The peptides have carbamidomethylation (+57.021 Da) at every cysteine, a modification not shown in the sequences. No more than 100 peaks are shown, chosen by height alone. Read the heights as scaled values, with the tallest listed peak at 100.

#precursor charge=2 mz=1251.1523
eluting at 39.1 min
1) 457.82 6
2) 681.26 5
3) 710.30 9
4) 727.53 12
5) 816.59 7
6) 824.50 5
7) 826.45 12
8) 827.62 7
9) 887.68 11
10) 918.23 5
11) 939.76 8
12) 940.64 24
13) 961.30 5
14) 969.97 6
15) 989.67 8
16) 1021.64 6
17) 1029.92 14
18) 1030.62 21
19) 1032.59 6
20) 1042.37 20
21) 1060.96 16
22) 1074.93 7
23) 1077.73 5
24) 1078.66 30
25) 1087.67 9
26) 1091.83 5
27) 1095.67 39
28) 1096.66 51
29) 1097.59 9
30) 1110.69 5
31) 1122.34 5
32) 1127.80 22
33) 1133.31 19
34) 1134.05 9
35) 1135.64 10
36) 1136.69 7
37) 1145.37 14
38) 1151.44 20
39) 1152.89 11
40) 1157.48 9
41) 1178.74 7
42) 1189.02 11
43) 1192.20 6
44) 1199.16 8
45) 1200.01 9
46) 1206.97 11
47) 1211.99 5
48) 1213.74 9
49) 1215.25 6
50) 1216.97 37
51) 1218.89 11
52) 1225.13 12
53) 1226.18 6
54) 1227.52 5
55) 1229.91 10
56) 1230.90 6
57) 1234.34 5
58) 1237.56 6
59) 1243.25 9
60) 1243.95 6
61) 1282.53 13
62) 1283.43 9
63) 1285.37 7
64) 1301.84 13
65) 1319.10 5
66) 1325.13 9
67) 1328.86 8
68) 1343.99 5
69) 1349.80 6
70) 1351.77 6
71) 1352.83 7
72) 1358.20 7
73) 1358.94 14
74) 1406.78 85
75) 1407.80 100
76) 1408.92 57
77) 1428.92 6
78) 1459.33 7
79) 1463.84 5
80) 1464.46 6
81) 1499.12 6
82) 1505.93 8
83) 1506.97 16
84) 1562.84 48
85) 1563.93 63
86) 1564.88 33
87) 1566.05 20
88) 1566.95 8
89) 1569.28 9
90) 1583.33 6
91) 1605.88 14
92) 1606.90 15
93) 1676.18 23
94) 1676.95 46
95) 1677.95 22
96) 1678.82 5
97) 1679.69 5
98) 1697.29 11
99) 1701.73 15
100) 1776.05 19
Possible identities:
1. TQVDPADVIGVGVDFTACTVLPVK	fairly confident, 90%
Chemical formula: C111H181N27O36S
Explained intensity: 24%
Bonds covered: 10 of 23
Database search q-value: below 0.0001
From protein: Ribulokinase (araB, A0AAC9QUT7)
Protein positions: 77-100
Neutral mass: 2500.290 Da
Stretches of unproven order: T1-D4, P5-D7, V13-D14, F15-T16, C18-K24
Fragment matches: 710.30 (b7-17), 727.53 (b7), 816.59 (y7), 826.45 (b8), 827.62 (b8 M+1), 887.68 (y8), 1029.92 (y20^2+), 1077.73 (b11-18), 1078.66 (b11-17), 1095.67 (b11), 1127.80 (y22-18^2+), 1135.64 (y10), 1152.89 (b12), 1406.78 (y13), 1505.93 (y14), 1562.84 (y15), 1676.18 (y16)

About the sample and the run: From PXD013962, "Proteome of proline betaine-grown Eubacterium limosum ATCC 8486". The sample was prepared from Eubacterium limosum. Sample details: strain: ATCC 8486; material: cells; medium: defined medium with 50 mM proline betaine; treatment: growth substrate proline betaine. Digested with trypsin. Source instrument: Orbitrap Fusion. The fragment scans are low resolution (about ±0.5 m/z).